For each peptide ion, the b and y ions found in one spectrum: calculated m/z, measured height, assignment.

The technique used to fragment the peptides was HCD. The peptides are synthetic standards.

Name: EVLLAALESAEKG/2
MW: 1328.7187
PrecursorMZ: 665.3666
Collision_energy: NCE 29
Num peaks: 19
204.134 15 y2
229.118 84 b2
333.177 7 y3
342.202 68 b3
404.214 8 y4
455.286 13 b4
491.246 23 y5
494.769 3 y10(2+)
526.324 9 b5
551.311 3 y11(2+)
597.361 9 b6
620.289 25 y6
710.445 3 b7
733.373 32 y7
804.410 65 y8
839.487 2 b8
875.447 100 y9
988.531 45 y10
1101.615 34 y11

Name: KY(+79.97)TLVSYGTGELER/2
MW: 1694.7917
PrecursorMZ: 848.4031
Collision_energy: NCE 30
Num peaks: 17
175.119 12 y1
304.162 3 y2
372.132 15 b2
417.246 3 y3
473.180 3 b3
586.264 16 b4
603.310 9 y5
685.332 28 b5
704.357 5 y6
761.379 28 y7
924.442 23 y8
935.427 5 b7
1011.474 100 y9
1110.543 36 y10
1223.627 10 y11
1324.674 27 y12
1567.704 12 y13

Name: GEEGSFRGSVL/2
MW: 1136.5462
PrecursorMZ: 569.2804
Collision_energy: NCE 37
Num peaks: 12
132.102 29 y1
187.071 69 b2
231.170 7 y2
316.114 4 b3
531.325 8 y5
678.393 20 y6
763.337 5 b7
765.425 26 y7
822.447 100 y8
907.390 20 b9
951.489 68 y9
1006.459 8 b10

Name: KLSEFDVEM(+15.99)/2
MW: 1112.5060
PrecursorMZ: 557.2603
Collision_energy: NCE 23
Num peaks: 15
166.053 100 y1
242.186 5 b2
295.096 37 y2
329.218 4 b3
394.164 8 y3
458.261 10 b4
474.737 3 b8(2+)
509.191 10 y4
605.329 17 b5
656.260 7 y5
720.356 16 b6
785.302 2 y6
819.425 57 b7
872.334 4 y7
948.467 84 b8

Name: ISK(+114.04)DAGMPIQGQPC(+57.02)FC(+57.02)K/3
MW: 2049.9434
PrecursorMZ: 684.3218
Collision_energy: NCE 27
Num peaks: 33
147.113 8 y1
201.123 9 b2
307.143 9 y2
356.151 14 y5(2+)
409.197 4 b7(2+)
443.261 2 b3
454.212 10 y3
457.724 14 b8(2+)
512.721 3 y8(2+)
558.288 3 b4
578.295 3 b10(2+)
606.806 2 b11(2+)
614.242 5 y4
617.789 40 y10(2+)
629.325 6 b5
670.835 2 b12(2+)
683.309 2 y11(2+)
686.347 8 b6
711.295 100 y5
799.377 14 b14(2+)
817.387 72 b7
839.354 3 y6
896.375 64 y7
914.440 7 b8
925.921 3 y15(2+)
969.437 4 y16(2+)
1024.434 38 y8
1027.524 18 b9
1137.518 7 y9
1155.583 3 b10
1212.604 3 b11
1234.571 11 y10
1340.663 3 b12

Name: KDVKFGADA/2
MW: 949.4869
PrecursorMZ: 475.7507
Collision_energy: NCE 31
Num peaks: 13
205.082 45 y2
244.129 13 b2
333.140 9 y4
343.198 26 b3
373.713 9 b7(2+)
431.227 38 b8(2+)
471.293 10 b4
480.209 27 y5
608.304 49 y6
707.372 58 y7
746.420 16 b7
822.399 100 y8
861.446 5 b8

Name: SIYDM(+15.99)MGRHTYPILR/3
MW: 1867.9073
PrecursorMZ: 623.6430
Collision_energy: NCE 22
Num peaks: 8
201.123 27 b2
498.340 13 y4
604.763 13 b10(2+)
661.403 13 y5
686.295 7 b11(2+)
695.858 13 y11(2+)
753.371 20 y12(2+)
834.903 100 y13(2+)

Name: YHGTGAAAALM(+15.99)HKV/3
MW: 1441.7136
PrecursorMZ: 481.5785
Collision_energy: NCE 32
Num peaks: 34
118.086 5 y1
246.181 24 y2
265.641 4 y4(2+)
294.132 4 b6(2+)
301.130 100 b2
322.183 18 y5(2+)
329.651 8 b7(2+)
357.702 29 y6(2+)
358.151 7 b3
365.169 10 b8(2+)
383.240 47 y3
393.221 27 y7(2+)
400.688 3 b9(2+)
428.739 13 y8(2+)
459.199 5 b4
464.258 4 y9(2+)
492.768 9 y10(2+)
516.220 11 b5
530.276 41 y4
543.292 5 y11(2+)
571.803 26 y12(2+)
587.257 74 b6
643.360 46 y5
658.294 95 b7
663.325 2 b13(2+)
714.397 51 y6
729.331 43 b8
785.434 35 y7
800.369 22 b9
856.471 15 y8
913.453 3 b10
927.508 2 y9
984.530 4 y10
1060.488 1 b11

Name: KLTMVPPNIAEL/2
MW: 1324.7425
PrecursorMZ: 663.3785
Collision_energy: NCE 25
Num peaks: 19
132.102 3 y1
242.186 2 b2
261.145 9 y2
332.182 5 y3
343.234 1 b3
441.249 5 b8(2+)
474.274 3 b4
497.791 25 b9(2+)
533.310 23 b10(2+)
573.343 100 b5
597.831 17 b11(2+)
656.361 3 y6
670.396 3 b6
753.414 92 y7
852.483 2 y8
881.491 19 b8
994.575 13 b9
1065.613 20 b10
1194.655 4 b11

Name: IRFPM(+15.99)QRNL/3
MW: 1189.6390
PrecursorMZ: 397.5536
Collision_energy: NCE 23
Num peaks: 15
132.102 26 y1
209.134 1 b3(2+)
246.145 2 y2
257.660 9 b4(2+)
270.192 10 b2
331.178 16 b5(2+)
387.700 12 y6(2+)
402.246 16 y3
417.261 42 b3
461.234 7 y7(2+)
473.258 7 b7(2+)
530.279 100 b8(2+)
539.285 55 y8(2+)
661.349 7 b5
677.340 8 y5

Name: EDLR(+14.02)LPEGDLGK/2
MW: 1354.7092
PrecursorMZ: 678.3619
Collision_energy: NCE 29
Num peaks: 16
147.113 8 y1
204.134 22 y2
317.218 24 y3
489.267 8 y5
520.256 2 b9(2+)
528.278 2 b4
556.327 100 y10(2+)
613.841 4 y11(2+)
641.362 4 b5
715.362 6 y7
828.446 2 y8
867.457 7 b7
924.479 2 b8
1039.505 38 b9
1152.589 12 b10
1209.611 8 b11